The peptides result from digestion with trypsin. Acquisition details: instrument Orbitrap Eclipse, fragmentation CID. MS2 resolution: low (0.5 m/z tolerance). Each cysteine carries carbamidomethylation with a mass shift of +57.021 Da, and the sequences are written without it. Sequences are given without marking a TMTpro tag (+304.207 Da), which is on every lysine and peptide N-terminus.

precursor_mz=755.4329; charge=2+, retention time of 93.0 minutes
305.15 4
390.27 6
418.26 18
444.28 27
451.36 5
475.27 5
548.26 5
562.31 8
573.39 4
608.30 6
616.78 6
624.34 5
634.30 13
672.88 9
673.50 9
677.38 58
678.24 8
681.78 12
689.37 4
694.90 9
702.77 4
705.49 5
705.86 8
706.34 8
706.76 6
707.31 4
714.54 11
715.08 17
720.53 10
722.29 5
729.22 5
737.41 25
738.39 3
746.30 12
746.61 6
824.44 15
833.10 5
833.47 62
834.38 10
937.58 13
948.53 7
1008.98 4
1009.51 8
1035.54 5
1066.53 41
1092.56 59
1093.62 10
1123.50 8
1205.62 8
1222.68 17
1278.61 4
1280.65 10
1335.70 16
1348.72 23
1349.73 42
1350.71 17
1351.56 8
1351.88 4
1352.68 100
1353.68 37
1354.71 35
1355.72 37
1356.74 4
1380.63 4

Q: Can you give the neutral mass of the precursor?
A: 1508.851 Da, calculated as (m/z − 1.00728) × 2.

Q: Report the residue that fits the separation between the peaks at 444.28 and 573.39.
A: Observed difference: 129.11. Matching residue: glutamate (E). Residue mass: 129.04.

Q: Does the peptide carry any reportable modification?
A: No, none.

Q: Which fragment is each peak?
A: y4 at 444.28, y5 +E at 573.39, y7 +FI at 833.47, y8 +D at 948.53, y9 +S at 1035.54, y10 +G at 1092.56, b1 +L at 418.26, b2 +G at 475.27, b3 +S at 562.31, b4 +D at 677.38, b5 +F at 824.44, b6 +I at 937.58, b7 +E at 1066.53, b8 +G at 1123.50, b9 +V at 1222.68, b10 +L at 1335.70, b9-NH3 at 1205.62, a1 at 390.27, p-H2O++ at 746.30, b4 isotope at 678.24, y7 isotope at 834.38, y10 isotope at 1093.62

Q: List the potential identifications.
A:
1. LGSDFIEGVLR (99%)

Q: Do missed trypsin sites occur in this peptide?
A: Zero missed sites.

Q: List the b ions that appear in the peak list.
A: b1, b2, b3, b4, b5, b6, b7, b8, b9 and b10.